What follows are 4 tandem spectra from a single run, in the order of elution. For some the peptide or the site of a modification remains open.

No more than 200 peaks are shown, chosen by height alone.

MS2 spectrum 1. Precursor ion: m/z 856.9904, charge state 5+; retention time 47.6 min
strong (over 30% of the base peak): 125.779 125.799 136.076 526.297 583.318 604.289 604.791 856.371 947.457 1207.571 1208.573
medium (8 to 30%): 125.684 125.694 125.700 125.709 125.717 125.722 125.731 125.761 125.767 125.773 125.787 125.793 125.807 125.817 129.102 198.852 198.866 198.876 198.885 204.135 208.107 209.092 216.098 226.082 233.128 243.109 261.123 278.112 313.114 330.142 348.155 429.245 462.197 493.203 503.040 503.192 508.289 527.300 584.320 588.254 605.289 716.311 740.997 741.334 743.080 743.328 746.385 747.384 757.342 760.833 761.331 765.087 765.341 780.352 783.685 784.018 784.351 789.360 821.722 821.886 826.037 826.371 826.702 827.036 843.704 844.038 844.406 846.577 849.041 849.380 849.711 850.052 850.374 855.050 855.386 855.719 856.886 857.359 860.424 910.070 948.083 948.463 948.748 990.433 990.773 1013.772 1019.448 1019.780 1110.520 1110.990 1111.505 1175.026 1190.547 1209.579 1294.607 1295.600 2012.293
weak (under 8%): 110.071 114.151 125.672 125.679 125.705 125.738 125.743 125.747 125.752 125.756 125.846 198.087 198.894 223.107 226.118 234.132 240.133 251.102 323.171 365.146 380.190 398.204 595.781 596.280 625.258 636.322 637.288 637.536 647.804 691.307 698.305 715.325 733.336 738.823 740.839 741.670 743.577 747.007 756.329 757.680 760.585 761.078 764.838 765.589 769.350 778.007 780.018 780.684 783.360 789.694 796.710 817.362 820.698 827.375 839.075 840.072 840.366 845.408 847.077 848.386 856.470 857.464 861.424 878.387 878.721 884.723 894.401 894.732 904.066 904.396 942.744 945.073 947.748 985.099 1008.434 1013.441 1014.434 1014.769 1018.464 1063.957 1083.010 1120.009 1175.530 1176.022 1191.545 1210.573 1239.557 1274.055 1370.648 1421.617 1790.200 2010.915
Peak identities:
y2 204.14
y4 429.25
y5 526.30
y6 583.32
y7 746.39
y8 860.42
y9 947.46
y10 1110.52
y11 1207.57
y11(2+) 604.29
y12 1294.61
y12(2+) 647.80
y36(5+) 784.35
b2 226.12
b7 733.34
b17(2+) 894.40
b22(3+) 789.36
y1-H2O 129.10
y18-NH3(2+) 1013.44
b2-H2O 208.11
b2-NH3 209.09
b6-NH3 588.25
b7-H2O 715.33
b7-NH3 716.31
b8-NH3 844.41
b21-NH3(2+) 1110.99
b22-NH3(2+) 1175.03
int(QS-H2O) 198.09
int(QS) 216.10
int(SY-CO) 223.11
int(PY-CO) 233.13
int(NQ) 243.11
int(SY) 251.10
int(PY) 261.12
int(YN) 278.11
int(PPQ) 323.17
int(NQS) 330.14
int(PSY) 348.16
int(SYN) 365.15
int(GPPQ) 380.19
int(PYSN) 462.20
int(QSYN) 493.20
int(PYSNY) 625.26
imm(H) 110.07
imm(Y) 136.08
int(PY-CO)+i 234.13
y5+i 527.30
y6+i 584.32
y11(2+)+i 604.79
y11(2+)+2i 605.29
y7+i 747.38
b22(3+)+i 789.69
b8-NH3+i 845.41
y8+i 861.42
y9+i 948.46
b22-NH3(2+)+i 1175.53
b22-NH3(2+)+2i 1176.02
y11+i 1208.57
y11+2i 1209.58
y11+3i 1210.57
y12+i 1295.60
Call: QPHGGQQKPSYGSGYQSHQGQQQSYNQSPYSNYGPPQGK with an M+1 precursor
Match confidence: 0.85
Modifications: none | Matched intensity: 43%

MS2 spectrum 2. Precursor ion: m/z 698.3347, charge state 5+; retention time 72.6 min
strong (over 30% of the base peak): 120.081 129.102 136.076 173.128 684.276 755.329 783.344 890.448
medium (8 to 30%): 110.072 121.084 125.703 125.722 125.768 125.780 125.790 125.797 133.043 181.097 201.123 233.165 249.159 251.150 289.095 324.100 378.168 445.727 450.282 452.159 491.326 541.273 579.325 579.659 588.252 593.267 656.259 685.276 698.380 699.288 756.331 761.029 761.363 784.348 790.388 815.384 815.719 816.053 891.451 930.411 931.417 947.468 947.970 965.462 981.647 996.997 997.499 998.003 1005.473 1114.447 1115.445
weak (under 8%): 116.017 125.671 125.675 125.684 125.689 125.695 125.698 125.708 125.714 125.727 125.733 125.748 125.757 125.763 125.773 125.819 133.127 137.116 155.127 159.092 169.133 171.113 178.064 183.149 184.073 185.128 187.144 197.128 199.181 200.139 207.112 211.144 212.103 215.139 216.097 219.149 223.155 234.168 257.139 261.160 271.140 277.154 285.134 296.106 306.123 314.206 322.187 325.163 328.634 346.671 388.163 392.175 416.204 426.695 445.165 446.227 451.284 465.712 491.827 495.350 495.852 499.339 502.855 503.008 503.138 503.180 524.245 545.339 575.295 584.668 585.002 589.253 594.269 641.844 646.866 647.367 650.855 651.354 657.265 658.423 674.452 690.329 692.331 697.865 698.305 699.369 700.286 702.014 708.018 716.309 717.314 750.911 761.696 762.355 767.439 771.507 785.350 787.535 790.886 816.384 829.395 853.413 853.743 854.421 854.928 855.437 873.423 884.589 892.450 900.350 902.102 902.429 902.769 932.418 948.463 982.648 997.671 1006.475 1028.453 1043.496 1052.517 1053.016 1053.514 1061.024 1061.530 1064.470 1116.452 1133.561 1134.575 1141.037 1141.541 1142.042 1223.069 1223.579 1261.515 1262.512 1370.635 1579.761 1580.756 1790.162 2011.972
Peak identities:
y3 450.28
y7 890.45
y7(2+) 445.73
y8 1005.47
y9 1133.56
y12 1579.76
y12(2+) 790.39
y15(2+) 947.47
y16(2+) 997.00
y17(2+) 1061.02
y18(2+) 1141.04
y18(3+) 761.03
y19(3+) 815.38
y21(3+) 902.10
b2 251.15
b5 524.25
b6 684.28
b7 783.34
b7(2+) 392.18
b8 930.41
b8(2+) 465.71
b9 1043.50
y1-H2O 129.10
y7-NH3 873.42
y17-NH3(2+) 1052.52
a2 223.16
int(C(cam)QV) 388.16
int(YC(cam)Q) 452.16
int(KPYW) 575.30
int(YWKD) 593.27
imm(H) 110.07
imm(F) 120.08
imm(C(cam)) 133.04
imm(Y) 136.08
imm(W) 159.09
imm(F)+i 121.08
y7(2+)+i 446.23
y3+i 451.28
int(YWKD)+i 594.27
b6+i 685.28
y18(3+)+i 761.36
y18(3+)+2i 761.70
b7+i 784.35
b7+2i 785.35
y12(2+)+i 790.89
y19(3+)+i 815.72
y19(3+)+2i 816.05
y19(3+)+3i 816.38
y7+i 891.45
y7+2i 892.45
y21(3+)+i 902.43
y21(3+)+2i 902.77
b8+i 931.42
b8+2i 932.42
y15(2+)+i 947.97
y16(2+)+i 997.50
y16(2+)+2i 998.00
y8+i 1006.48
y17-NH3(2+)+i 1053.02
y17-NH3(2+)+2i 1053.51
y17(2+)+i 1061.53
y18(2+)+i 1141.54
y18(2+)+2i 1142.04
y12+i 1580.76
Call: HISEGC(cam)VFIYC(cam)QVGEKPYWKDPNNDFRK with an M+1 precursor
Match confidence: 0.80
Could also be: HISEGC(cam)VFIYC(cam)Q(deam)VGEKPYWKDPNNDFRK, probability 0.10
Deamidation and a 13C precursor both add about 1 Da.

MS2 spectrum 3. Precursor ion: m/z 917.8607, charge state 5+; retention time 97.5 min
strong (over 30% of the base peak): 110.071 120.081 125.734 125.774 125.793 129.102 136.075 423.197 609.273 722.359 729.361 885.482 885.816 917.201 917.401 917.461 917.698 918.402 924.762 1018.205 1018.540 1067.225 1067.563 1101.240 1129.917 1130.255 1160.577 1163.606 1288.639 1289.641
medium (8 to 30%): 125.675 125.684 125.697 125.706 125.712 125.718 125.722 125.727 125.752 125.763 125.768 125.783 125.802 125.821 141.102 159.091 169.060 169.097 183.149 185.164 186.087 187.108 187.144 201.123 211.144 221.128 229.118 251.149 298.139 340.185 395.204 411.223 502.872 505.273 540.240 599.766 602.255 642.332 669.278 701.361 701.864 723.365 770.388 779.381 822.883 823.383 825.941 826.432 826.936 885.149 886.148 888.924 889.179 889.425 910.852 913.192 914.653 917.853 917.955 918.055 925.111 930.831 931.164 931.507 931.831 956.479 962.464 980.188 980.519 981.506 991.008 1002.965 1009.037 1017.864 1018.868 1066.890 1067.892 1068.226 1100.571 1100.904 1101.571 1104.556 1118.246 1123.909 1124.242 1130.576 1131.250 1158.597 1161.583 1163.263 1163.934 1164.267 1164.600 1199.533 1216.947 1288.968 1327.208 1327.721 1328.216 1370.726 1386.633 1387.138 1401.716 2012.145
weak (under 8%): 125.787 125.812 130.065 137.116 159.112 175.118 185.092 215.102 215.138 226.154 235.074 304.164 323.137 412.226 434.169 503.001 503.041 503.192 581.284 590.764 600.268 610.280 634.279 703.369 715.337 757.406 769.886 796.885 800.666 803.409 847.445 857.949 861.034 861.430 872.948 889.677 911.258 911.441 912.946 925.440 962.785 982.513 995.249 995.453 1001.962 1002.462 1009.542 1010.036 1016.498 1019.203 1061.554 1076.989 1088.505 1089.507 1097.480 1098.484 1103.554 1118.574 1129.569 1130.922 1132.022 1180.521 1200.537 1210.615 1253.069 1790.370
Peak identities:
y1 175.12
y4 505.27
y5 642.33
y6 729.36
y8 956.48
y9 1103.55
y10 1160.58
y11 1288.64
y12 1401.72
y12(2+) 701.36
y13(2+) 769.89
y14(2+) 826.43
y23(2+) 1327.21
y23(3+) 885.15
y24(3+) 930.83
y26(3+) 1017.86
y27(3+) 1066.89
y28(3+) 1100.57
y30(3+) 1163.26
b2 215.10
b4 423.20
b5 609.27
b6 722.36
b7 779.38
b10 1097.48
b11(2+) 599.77
b10-H2O(2+) 540.24
b11-H2O 1180.52
b11-H2O(2+) 590.76
b12-H2O(2+) 634.28
a2 187.11
a4 395.20
a5 581.28
int(PLE) 340.19
imm(H) 110.07
imm(F) 120.08
imm(W) 159.09
b11(2+)+i 600.27
b5+i 610.28
y12(2+)+i 701.86
b6+i 723.37
y13(2+)+i 770.39
y14(2+)+i 826.94
y23(3+)+i 885.48
y23(3+)+2i 885.82
y23(3+)+3i 886.15
y24(3+)+i 931.16
y24(3+)+2i 931.51
y26(3+)+i 1018.21
y26(3+)+2i 1018.54
y26(3+)+3i 1018.87
y27(3+)+i 1067.23
y27(3+)+2i 1067.56
y27(3+)+3i 1067.89
b10+i 1098.48
y28(3+)+i 1100.90
y28(3+)+2i 1101.24
y28(3+)+3i 1101.57
y9+i 1104.56
y10+i 1161.58
y30(3+)+i 1163.61
y30(3+)+2i 1163.93
y30(3+)+3i 1164.27
y11+i 1289.64
Call: DVAHWLGC(cam)SATSTFNFHPNVRPVPLELHIQGFNISHTQTR with an M+1 precursor
Match confidence: 0.85
Modifications: carbamidomethylation on C8 | Matched intensity: 41%

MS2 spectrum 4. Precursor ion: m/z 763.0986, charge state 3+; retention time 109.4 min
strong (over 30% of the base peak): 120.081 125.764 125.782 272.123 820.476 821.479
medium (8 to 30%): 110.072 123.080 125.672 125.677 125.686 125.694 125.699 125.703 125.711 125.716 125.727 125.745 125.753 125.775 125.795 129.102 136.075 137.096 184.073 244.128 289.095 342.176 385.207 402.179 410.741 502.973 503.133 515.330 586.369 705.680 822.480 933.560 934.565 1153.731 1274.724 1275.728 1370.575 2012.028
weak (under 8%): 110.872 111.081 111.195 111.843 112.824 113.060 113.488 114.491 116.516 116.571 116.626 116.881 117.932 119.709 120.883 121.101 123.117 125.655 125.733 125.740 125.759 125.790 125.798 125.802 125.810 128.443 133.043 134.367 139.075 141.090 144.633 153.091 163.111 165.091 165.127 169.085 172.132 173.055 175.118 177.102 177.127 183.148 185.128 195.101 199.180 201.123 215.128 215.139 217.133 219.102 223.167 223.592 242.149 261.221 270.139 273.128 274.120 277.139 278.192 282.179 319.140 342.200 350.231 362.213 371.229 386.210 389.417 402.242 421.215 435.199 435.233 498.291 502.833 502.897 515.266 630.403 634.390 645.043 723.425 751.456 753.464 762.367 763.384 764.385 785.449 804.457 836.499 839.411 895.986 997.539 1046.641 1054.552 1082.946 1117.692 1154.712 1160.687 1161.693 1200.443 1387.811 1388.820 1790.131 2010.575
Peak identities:
y1 175.12
y3 402.24
y4 515.33
y5 586.37
y6 723.43
y6(2+) 362.21
y7 820.48
y7(2+) 410.74
y8 933.56
y9 1046.64
y10 1160.69
y11 1274.72
y12 1387.81
b2 173.06
b3 272.12
b4 385.21
b5 498.29
a3 244.13
int(LNN) 342.18
int(LC(cam)Q) 402.18
int(LLC(cam)Q) 515.27
imm(H) 110.07
imm(C(cam)) 133.04
b3+i 273.13
b4+i 386.21
y7+i 821.48
y7+2i 822.48
y8+i 934.57
y10+i 1161.69
y11+i 1275.73
y12+i 1388.82
Call: DGVLLC(cam)QLLNNLLPHAINLR with an M+1 precursor
Match confidence: 0.90
Modifications: carbamidomethylation on C6 | Matched intensity: 35%

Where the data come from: The sample analysed here came from Homo sapiens. Recorded for this sample: material: Burkitt lymphoma cells; extract: phosphotyrosine enrichment; method: Q Exactive LC-MS/MS. Peptides were produced with trypsin as the protease. Ions fragmented via HCD.